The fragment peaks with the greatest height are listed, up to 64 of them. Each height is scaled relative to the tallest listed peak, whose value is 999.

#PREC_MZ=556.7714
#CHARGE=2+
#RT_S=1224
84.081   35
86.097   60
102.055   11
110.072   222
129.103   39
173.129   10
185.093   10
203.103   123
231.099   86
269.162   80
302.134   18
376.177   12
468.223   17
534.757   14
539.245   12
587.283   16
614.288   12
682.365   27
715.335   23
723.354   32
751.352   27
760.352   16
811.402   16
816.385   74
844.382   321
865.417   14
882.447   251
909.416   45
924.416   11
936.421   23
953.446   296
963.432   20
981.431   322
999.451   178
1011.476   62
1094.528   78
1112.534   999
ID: TEAERQEHI
Estimated confidence: firm
Chemical formula: C45H73N15O18; Calculated monoisotopic mass: 1111.5258 Da; Precursor mass error: +2.2 ppm; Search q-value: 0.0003; Species: Homo sapiens; Stretches of unproven order: none
Fragment matches: 269.162 is y(2)+ | 682.365 is y(5)+ | 811.402 is y(6)+ | 882.447 is y(7)+ | 1011.476 is y(8)+ | 231.099 is b(2)+ | 302.134 is b(3)+ | 587.283 is b(5)+ | 715.335 is b(6)+ | 844.382 is b(7)+ | 981.431 is b(8)+ | 865.417 is y(7)-NH3+ | 963.432 is b(8)-H2O+ | 203.103 is a(2)+ | 816.385 is a(7)+ | 953.446 is a(8)+ | 1112.534 is prec+ | 86.097 is imm. L/I | 102.055 is imm. E | 110.072 is imm. H

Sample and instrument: The material is from Homo sapiens. Conditions of this sample: extract: MHC class I immunoprecipitated peptides. Protease treatment was omitted before the peptides were measured. Which instrument? orbitrap.